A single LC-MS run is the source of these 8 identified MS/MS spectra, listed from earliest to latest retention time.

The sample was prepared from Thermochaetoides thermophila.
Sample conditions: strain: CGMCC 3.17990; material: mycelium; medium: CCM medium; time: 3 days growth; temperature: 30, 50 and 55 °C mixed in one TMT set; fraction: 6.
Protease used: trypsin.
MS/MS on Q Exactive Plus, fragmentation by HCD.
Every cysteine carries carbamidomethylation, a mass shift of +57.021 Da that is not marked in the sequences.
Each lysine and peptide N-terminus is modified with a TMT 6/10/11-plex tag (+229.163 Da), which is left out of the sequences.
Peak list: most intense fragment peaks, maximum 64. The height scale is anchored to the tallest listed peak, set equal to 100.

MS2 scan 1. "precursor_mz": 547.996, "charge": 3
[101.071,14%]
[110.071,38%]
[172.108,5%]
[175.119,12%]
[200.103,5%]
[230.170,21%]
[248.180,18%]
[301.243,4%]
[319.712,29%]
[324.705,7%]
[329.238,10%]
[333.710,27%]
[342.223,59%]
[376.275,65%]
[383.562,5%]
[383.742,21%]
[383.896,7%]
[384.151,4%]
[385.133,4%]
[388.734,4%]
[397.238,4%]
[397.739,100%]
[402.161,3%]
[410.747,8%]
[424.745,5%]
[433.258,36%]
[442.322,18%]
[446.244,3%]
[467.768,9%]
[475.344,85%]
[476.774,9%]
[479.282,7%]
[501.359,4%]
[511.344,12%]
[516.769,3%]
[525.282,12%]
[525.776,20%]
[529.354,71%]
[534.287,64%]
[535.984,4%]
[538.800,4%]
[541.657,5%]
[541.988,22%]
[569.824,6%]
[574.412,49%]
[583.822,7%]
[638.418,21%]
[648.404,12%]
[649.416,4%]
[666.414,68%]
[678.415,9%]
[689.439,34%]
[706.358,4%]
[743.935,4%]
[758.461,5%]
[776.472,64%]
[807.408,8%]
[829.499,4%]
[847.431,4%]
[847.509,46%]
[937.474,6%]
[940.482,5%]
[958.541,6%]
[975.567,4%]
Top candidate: VLSHQASDVVK picked at isotope +1
ID confidence: 99%
Annotation: 376.275 (y1) | 475.344 (y2) | 574.412 (y3) | 689.439 (y4) | 776.472 (y5) | 847.509 (y6) | 975.567 (y7) | 329.238 (b1) | 442.322 (b2) | 529.354 (b3) | 666.414 (b4) | 333.710 (b4 2+) | 397.739 (b5 2+) | 433.258 (b6 2+) | 476.774 (b7 2+) | 534.287 (b8 2+) | 583.822 (b9 2+) | 758.461 (y5-H2O) | 829.499 (y6-H2O) | 958.541 (y7-NH3) | 479.282 (y7-H2O 2+) | 511.344 (b3-H2O) | 648.404 (b4-H2O) | 324.705 (b4-H2O 2+) | 424.745 (b6-NH3 2+) | 467.768 (b7-H2O 2+) | 525.282 (b8-H2O 2+) | 525.776 (b8-NH3 2+) | 301.243 (a1) | 501.359 (a3) | 638.418 (a4) | 541.657 (precursor-H2O 3+) | 541.988 (precursor-NH3 3+) | 172.108 (int QA-CO) | 200.103 (int QA) | 402.161 (int QASD) | 101.071 (immonium Q) | 110.071 (immonium H) | 230.170 (whole tag)

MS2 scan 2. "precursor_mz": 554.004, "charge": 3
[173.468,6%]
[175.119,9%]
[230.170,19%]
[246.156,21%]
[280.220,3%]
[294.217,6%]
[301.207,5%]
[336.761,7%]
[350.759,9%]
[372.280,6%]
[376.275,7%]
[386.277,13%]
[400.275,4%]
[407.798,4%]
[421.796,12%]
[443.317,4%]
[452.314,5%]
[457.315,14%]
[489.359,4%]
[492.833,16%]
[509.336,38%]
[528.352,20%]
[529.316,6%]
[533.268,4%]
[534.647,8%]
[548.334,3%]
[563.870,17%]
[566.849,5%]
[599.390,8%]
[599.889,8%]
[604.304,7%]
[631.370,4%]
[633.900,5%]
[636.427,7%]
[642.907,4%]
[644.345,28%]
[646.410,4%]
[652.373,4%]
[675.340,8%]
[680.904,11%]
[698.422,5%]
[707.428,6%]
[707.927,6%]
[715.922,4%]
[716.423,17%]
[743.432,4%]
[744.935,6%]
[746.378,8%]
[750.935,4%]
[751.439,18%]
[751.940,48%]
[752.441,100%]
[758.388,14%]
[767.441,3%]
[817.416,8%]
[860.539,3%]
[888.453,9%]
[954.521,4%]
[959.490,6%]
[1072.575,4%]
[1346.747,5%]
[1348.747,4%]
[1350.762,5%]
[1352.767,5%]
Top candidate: KLAAAAAAASEAR picked at isotope +1
ID confidence: 99%
Annotation: 175.119 (y1) | 246.156 (y2) | 533.268 (y5) | 604.304 (y6) | 675.340 (y7) | 746.378 (y8) | 817.416 (y9) | 888.453 (y10) | 959.490 (y11) | 1072.575 (y12) | 294.217 (b1 2+) | 350.759 (b2 2+) | 386.277 (b3 2+) | 421.796 (b4 2+) | 457.315 (b5 2+) | 492.833 (b6 2+) | 528.352 (b7 2+) | 563.870 (b8 2+) | 599.390 (b9 2+) | 642.907 (b10 2+) | 707.428 (b11 2+) | 633.900 (b10-H2O 2+) | 698.422 (b11-H2O 2+) | 230.170 (whole tag) | 599.889 (b9 2+ isotope) | 707.927 (b11 2+ isotope)

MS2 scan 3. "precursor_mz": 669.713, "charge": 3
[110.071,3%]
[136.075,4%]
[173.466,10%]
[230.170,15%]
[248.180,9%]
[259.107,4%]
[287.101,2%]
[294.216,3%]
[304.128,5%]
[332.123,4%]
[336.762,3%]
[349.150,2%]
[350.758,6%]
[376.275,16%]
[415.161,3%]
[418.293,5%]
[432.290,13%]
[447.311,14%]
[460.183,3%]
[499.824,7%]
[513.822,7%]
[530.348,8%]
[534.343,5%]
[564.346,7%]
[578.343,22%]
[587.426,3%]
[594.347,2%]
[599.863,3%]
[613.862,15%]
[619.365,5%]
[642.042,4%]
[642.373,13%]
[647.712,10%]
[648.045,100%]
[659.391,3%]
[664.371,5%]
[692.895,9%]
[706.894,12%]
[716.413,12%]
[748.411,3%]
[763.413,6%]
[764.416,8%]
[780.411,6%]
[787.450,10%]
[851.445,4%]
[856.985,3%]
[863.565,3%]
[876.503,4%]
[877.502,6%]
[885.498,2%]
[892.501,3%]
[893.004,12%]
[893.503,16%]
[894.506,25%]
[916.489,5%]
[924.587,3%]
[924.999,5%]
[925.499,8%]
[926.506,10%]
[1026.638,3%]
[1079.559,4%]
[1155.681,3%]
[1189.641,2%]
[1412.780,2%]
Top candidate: KLYYEAGEM[Oxidation]AK picked at isotope +1
ID confidence: 99%
Annotation: 376.275 (y1) | 447.311 (y2) | 594.347 (y3) | 780.411 (y5) | 851.445 (y6) | 587.426 (b1) | 294.216 (b1 2+) | 350.758 (b2 2+) | 432.290 (b3 2+) | 1026.638 (b4) | 513.822 (b4 2+) | 1155.681 (b5) | 578.343 (b5 2+) | 613.862 (b6 2+) | 642.373 (b7 2+) | 1412.780 (b8) | 706.894 (b8 2+) | 530.348 (y3-CH4SO) | 659.391 (y4-CH4SO) | 716.413 (y5-CH4SO) | 787.450 (y6-CH4SO) | 916.489 (y7-CH4SO) | 1079.559 (y8-CH4SO) | 648.045 (precursor-CH4SO 3+) | 136.075 (immonium Y) | 230.170 (whole tag)

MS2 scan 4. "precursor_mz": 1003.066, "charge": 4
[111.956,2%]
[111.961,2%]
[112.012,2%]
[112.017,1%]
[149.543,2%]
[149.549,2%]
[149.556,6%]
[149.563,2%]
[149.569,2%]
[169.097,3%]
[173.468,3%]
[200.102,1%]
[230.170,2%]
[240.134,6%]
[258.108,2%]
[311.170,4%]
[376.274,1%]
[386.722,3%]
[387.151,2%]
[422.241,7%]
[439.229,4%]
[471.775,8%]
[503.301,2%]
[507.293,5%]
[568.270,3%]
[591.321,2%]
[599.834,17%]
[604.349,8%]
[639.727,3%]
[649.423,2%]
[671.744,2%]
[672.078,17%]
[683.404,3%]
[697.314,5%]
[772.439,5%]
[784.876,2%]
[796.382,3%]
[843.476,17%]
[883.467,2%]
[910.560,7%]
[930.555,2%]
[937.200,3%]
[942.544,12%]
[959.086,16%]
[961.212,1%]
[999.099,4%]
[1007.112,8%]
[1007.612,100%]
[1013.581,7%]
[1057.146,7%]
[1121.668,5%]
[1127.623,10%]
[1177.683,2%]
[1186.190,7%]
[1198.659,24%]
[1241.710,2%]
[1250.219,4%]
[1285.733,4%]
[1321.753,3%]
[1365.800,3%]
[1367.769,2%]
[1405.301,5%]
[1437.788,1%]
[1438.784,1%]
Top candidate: TATTPAAVANAPAAAQEEVPPPKPPRPLTEAQK picked at isotope +2
ID confidence: 99%
Annotation: 376.274 (y1) | 1365.800 (y10) | 683.404 (y10 2+) | 910.560 (y12 2+) | 959.086 (y13 2+) | 639.727 (y13 3+) | 1007.612 (y14 2+) | 672.078 (y14 3+) | 1057.146 (y15 2+) | 1121.668 (y16 2+) | 1186.190 (y17 2+) | 1250.219 (y18 2+) | 1285.733 (y19 2+) | 1405.301 (y22 2+) | 937.200 (y22 3+) | 503.301 (b3) | 604.349 (b4) | 772.439 (b6) | 843.476 (b7) | 942.544 (b8) | 1013.581 (b9) | 1127.623 (b10) | 1198.659 (b11) | 1437.788 (b14) | 999.099 (y14-NH3 2+) | 1177.683 (y17-NH3 2+) | 1241.710 (y18-NH3 2+) | 169.097 (int PA) | 200.102 (int AQ) | 240.134 (int PAA) | 258.108 (int QE) | 311.170 (int APAA) | 387.151 (int QEE) | 439.229 (int PAAAQ) | 568.270 (int PAAAQE) | 649.423 (int PPPK) | 230.170 (whole tag) | 1438.784 (b14 isotope)

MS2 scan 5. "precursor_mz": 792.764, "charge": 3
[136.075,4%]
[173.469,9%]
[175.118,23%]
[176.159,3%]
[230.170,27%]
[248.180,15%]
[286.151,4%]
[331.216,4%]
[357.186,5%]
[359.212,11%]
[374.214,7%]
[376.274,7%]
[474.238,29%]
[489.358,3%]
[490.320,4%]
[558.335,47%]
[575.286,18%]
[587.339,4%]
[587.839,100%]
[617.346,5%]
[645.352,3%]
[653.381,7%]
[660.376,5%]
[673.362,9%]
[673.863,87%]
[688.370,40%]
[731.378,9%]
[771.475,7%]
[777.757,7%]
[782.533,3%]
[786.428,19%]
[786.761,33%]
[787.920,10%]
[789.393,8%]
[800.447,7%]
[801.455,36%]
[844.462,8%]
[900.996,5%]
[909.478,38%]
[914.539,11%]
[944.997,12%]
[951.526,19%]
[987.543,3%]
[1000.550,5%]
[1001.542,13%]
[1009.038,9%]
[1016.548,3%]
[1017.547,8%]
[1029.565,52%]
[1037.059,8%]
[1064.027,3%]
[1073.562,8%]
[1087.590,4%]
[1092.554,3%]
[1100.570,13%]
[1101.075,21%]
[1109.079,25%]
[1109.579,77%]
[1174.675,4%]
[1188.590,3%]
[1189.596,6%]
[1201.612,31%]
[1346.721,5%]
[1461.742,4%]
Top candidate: EDTIILN[Deamidated]GDGSKDAIAQR picked at isotope +1
ID confidence: 90%
Annotation: 175.118 (y1) | 374.214 (y3) | 558.335 (y5) | 673.362 (y6) | 1174.675 (y9) | 587.839 (y9 2+) | 645.352 (y10 2+) | 1346.721 (y11) | 673.863 (y11 2+) | 1461.742 (y12) | 731.378 (y12 2+) | 787.920 (y13 2+) | 844.462 (y14 2+) | 900.996 (y15 2+) | 951.526 (y16 2+) | 1009.038 (y17 2+) | 359.212 (b1) | 474.238 (b2) | 575.286 (b3) | 688.370 (b4) | 801.455 (b5) | 914.539 (b6) | 1029.565 (b7) | 1201.612 (b9) | 909.478 (b13 2+) | 944.997 (b14 2+) | 1001.542 (b15 2+) | 1037.059 (b16 2+) | 286.151 (y2-NH3) | 357.186 (y3-NH3) | 331.216 (a1) | 660.376 (a4) | 786.428 (precursor-H2O 3+) | 786.761 (precursor-NH3 3+) | 617.346 (int DGSK) | 230.170 (whole tag)

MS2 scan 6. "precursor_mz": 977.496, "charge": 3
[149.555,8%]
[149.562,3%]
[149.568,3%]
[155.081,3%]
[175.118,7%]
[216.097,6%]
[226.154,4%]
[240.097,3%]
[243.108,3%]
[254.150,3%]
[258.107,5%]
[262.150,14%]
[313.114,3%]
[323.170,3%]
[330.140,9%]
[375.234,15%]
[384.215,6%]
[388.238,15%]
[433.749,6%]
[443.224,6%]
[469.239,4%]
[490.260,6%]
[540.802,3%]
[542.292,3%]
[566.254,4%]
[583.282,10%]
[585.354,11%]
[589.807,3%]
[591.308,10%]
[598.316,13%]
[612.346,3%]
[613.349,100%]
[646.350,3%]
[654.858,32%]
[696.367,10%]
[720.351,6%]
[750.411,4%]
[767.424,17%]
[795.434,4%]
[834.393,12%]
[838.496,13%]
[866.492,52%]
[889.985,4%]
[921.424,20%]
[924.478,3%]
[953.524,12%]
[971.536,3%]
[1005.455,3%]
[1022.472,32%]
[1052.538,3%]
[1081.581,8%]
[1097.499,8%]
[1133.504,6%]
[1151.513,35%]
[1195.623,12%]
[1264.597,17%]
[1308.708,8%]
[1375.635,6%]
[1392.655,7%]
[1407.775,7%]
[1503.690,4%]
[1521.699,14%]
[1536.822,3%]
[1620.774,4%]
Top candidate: GTPQPGVSQNLVEQLETSNETDISR picked at isotope +2
ID confidence: 99%
Annotation: 175.118 (y1) | 262.150 (y2) | 375.234 (y3) | 490.260 (y4) | 591.308 (y5) | 720.351 (y6) | 834.393 (y7) | 921.424 (y8) | 1022.472 (y9) | 1151.513 (y10) | 1264.597 (y11) | 1392.655 (y12) | 1521.699 (y13) | 1620.774 (y14) | 388.238 (b2) | 613.349 (b4) | 767.424 (b6) | 866.492 (b7) | 953.524 (b8) | 1081.581 (b9) | 1195.623 (b10) | 1308.708 (b11) | 1407.775 (b12) | 1536.822 (b13) | 1133.504 (y10-H2O) | 1375.635 (y12-NH3) | 1503.690 (y13-H2O) | 585.354 (a4) | 838.496 (a7) | 155.081 (int PG) | 216.097 (int SQ) | 240.097 (int EQ-H2O) | 243.108 (int QN) | 254.150 (int PGV) | 258.107 (int EQ) | 323.170 (int PQP) | 330.140 (int SQN) | 443.224 (int SQNL) | 469.239 (int PGVSQ) | 583.282 (int PGVSQN)

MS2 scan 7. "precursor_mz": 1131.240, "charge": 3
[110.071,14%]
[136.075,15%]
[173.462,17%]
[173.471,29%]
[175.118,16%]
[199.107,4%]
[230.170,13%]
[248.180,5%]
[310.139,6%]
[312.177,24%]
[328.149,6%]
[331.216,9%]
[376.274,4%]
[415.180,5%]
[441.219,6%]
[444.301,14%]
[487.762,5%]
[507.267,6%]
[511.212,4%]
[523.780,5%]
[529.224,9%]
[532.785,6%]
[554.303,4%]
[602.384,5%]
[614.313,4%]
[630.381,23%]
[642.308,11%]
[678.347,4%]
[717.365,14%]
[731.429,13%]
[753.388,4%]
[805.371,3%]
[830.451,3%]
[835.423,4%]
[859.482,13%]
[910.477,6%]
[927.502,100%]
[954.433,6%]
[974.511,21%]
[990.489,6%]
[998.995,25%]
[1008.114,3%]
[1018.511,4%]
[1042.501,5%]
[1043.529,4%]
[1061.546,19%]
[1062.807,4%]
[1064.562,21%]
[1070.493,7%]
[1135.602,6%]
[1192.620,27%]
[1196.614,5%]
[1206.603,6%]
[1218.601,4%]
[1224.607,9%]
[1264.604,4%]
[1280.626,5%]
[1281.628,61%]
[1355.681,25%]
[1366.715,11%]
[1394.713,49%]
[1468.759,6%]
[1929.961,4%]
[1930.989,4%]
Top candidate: TLWTQDSYGIPTESNLYGAHPIYLEHR picked at isotope +1
ID confidence: 99%
Annotation: 175.118 (y1) | 312.177 (y2) | 441.219 (y3) | 554.303 (y4) | 717.365 (y5) | 830.451 (y6) | 927.502 (y7) | 1064.562 (y8) | 532.785 (y8 2+) | 1135.602 (y9) | 1192.620 (y10) | 1355.681 (y11) | 678.347 (y11 2+) | 1468.759 (y12) | 835.423 (y14 2+) | 998.995 (y17 2+) | 331.216 (b1) | 444.301 (b2) | 630.381 (b3) | 731.429 (b4) | 859.482 (b5) | 974.511 (b6) | 1061.546 (b7) | 1224.607 (b8) | 1281.628 (b9) | 1394.713 (b10) | 910.477 (y7-NH3) | 523.780 (y8-H2O 2+) | 990.489 (y17-NH3 2+) | 1043.529 (b7-H2O) | 1206.603 (b8-H2O) | 1264.604 (b9-NH3) | 602.384 (a3) | 1196.614 (a8) | 1366.715 (a10) | 199.107 (int PT) | 310.139 (int PTE-H2O) | 328.149 (int PTE) | 415.180 (int PTES) | 529.224 (int PTESN) | 642.308 (int PTESNL) | 753.388 (int PIYLEH) | 110.071 (immonium H) | 136.075 (immonium Y) | 230.170 (whole tag)

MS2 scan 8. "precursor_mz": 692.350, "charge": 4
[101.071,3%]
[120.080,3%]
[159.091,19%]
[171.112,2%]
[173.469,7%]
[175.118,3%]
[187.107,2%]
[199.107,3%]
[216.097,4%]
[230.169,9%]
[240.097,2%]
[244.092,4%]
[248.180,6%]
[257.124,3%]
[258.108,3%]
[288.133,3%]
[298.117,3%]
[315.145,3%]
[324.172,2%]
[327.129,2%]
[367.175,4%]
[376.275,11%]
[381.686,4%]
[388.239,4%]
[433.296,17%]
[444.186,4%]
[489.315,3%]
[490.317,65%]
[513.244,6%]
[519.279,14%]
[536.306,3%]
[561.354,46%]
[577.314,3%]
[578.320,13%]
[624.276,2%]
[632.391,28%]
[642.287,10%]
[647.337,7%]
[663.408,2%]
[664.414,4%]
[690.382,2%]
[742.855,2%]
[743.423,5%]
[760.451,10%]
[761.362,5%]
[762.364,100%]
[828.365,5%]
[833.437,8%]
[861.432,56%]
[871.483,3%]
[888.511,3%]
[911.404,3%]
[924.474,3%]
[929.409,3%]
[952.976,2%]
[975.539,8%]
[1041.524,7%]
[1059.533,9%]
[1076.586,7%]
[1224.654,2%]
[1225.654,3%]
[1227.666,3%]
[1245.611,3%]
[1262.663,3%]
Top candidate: TGMQDVPTWQEWTSQQAAGGK picked at isotope +2
ID confidence: 99%
Annotation: 376.275 (y1) | 433.296 (y2) | 490.317 (y3) | 561.354 (y4) | 632.391 (y5) | 760.451 (y6) | 888.511 (y7) | 975.539 (y8) | 1076.586 (y9) | 1262.663 (y10) | 388.239 (b2) | 519.279 (b3) | 647.337 (b4) | 762.364 (b5) | 861.432 (b6) | 1059.533 (b8) | 1245.611 (b9) | 743.423 (y6-NH3) | 871.483 (y7-NH3) | 1041.524 (b8-H2O) | 833.437 (a6) | 171.112 (int PT-CO) | 199.107 (int PT) | 216.097 (int SQ) | 240.097 (int QE-H2O) | 244.092 (int QD) | 257.124 (int QQ) | 258.108 (int QE) | 288.133 (int TW) | 315.145 (int WQ) | 444.186 (int WQE) | 513.244 (int PTWQ) | 642.287 (int PTWQE) | 828.365 (int PTWQEW) | 101.071 (immonium Q) | 159.091 (immonium W) | 230.169 (whole tag)